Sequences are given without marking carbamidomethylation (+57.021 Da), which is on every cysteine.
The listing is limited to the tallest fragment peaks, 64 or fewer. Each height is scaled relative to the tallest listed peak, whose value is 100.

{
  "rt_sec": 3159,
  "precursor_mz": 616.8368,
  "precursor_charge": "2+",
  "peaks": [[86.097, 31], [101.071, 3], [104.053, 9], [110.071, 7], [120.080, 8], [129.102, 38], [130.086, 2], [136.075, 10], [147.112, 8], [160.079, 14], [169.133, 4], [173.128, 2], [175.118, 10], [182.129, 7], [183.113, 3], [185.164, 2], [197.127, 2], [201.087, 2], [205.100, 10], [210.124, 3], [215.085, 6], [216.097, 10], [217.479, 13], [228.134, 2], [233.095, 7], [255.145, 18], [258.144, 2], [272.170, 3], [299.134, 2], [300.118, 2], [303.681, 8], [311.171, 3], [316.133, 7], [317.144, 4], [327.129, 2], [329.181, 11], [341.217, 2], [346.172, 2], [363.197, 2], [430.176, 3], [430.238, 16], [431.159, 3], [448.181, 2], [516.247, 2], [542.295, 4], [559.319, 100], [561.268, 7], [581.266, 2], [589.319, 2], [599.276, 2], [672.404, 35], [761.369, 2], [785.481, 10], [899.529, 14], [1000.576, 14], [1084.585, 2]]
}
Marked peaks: imm(L/I) at 86.097, imm(M) at 104.053, PV-CO internal at 169.133, y1 at 175.118, PV internal at 197.127, a2 at 205.100, b2-H2O at 215.085, TN internal at 216.097, NL internal at 228.134, b2 at 233.095, TTN-H2O internal at 299.134, TNL-H2O internal at 311.171, b3-H2O at 316.133, TTN internal at 317.144, TNL internal at 329.181, NLI internal at 341.217, y3-NH3 at 346.172, y3 at 363.197, b4-H2O at 430.176, b4-NH3 at 431.159, b4 at 448.181, y5-NH3 at 542.295, y5 at 559.319, b5 at 561.268, y6 at 672.404, y7 at 785.481, y8 at 899.529, y9 at 1000.576, y10-NH3 at 1084.585
Likeliest peptide: MTTNLIPVTSR
Estimated probability: 99%
Mods: none
Calculated mass: 1231.6595 Da
Explained intensity: 63%
Backbone bonds with an ion: 7 of 10
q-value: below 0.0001
Source protein: DNA topoisomerase 4 subunit A (parC, Q8DTW6)
Protein's organism: Streptococcus mutans

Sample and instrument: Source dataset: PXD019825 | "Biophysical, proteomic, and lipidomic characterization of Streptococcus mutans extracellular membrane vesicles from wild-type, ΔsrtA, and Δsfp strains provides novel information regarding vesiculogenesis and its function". The sample comes from Streptococcus mutans serotype C. Recorded for this sample: material: cytoplasmic membrane; medium: Terleckyj defined medium; genotype: wild type. The protein sample was treated with trypsin for digestion. Instrument of acquisition: Q Exactive HF.